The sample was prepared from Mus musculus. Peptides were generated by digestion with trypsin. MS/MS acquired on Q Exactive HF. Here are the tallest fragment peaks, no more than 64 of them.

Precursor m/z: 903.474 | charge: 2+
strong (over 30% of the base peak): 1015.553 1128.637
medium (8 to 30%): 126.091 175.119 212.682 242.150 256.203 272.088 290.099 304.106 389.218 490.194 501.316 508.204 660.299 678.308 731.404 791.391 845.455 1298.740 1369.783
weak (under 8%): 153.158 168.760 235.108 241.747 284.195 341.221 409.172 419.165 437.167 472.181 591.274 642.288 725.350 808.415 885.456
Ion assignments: y1 +R (175.12), y4 +NLV (501.32), y6 +TE (731.40), y7 +N (845.46), y9 +IG (1015.55), y10 +I (1128.64), y11 +K(ac) (1298.74), y12 +A (1369.78), b3 +SSD (290.10), b4 +F (437.17), b5 +A (508.20), b6 +K(ac) (678.31), b7 +I (791.39), b3-18 (272.09), b5-18 (490.19), b6-18 (660.30), a4 (409.17), int(AK(ac)) (242.15), int(K(ac)I-28) (256.20), int(K(ac)I) (284.20), int(FAK(ac)) (389.22), imm K(ac)-17 (126.09)
Possible sequences:
1. SSDFAK(ac)IIGNTENLVR - almost certain, 99%
Molecular formula: C78H128N22O27 | Explained intensity: 80% | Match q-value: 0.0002 | From protein: Phosphoserine aminotransferase (Psat1, Q99K85) | Position in protein: 46-61 | Neutral mass: 1804.933 Da